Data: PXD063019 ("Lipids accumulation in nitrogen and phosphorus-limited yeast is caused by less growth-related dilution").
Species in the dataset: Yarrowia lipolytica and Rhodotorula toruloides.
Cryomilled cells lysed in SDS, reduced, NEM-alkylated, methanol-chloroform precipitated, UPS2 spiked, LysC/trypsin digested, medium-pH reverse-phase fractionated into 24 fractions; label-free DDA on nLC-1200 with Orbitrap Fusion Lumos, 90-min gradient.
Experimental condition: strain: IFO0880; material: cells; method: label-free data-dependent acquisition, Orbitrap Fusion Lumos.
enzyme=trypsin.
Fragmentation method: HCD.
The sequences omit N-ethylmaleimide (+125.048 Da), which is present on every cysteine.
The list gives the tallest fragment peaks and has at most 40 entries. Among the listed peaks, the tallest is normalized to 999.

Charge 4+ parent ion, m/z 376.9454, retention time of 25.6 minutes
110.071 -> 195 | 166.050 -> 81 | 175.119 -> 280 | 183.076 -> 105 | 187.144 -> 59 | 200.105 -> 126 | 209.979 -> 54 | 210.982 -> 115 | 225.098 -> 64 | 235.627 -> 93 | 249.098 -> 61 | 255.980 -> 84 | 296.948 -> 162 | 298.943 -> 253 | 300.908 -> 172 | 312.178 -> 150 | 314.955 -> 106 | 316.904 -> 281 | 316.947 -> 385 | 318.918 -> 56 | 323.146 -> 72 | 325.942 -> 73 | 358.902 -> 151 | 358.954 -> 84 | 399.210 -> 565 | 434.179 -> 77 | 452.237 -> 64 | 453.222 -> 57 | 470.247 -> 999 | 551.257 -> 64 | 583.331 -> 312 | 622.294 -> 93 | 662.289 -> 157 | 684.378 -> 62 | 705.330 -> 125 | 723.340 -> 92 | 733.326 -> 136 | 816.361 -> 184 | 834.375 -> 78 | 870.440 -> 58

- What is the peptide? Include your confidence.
  AQNAHLDATLASHR
Posterior probability: 99%

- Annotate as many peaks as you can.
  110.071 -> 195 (imm H) | 166.050 -> 81 (n/a) | 175.119 -> 280 (y1) | 183.076 -> 105 (b2-17) | 187.144 -> 59 (n/a) | 200.105 -> 126 (b2) | 209.979 -> 54 (n/a) | 210.982 -> 115 (n/a) | 225.098 -> 64 (int SH) | 235.627 -> 93 (y4^2) | 249.098 -> 61 (n/a) | 255.980 -> 84 (n/a) | 296.948 -> 162 (n/a) | 298.943 -> 253 (n/a) | 300.908 -> 172 (n/a) | 312.178 -> 150 (y2) | 314.955 -> 106 (n/a) | 316.904 -> 281 (n/a) | 316.947 -> 385 (n/a) | 318.918 -> 56 (n/a) | 323.146 -> 72 (int NAH) | 325.942 -> 73 (n/a) | 358.902 -> 151 (n/a) | 358.954 -> 84 (n/a) | 399.210 -> 565 (y3) | 434.179 -> 77 (n/a) | 452.237 -> 64 (y4-18) | 453.222 -> 57 (y4-17) | 470.247 -> 999 (y4) | 551.257 -> 64 (n/a) | 583.331 -> 312 (y5) | 622.294 -> 93 (n/a) | 662.289 -> 157 (n/a) | 684.378 -> 62 (y6) | 705.330 -> 125 (n/a) | 723.340 -> 92 (n/a) | 733.326 -> 136 (b7-17) | 816.361 -> 184 (n/a) | 834.375 -> 78 (n/a) | 870.440 -> 58 (y8)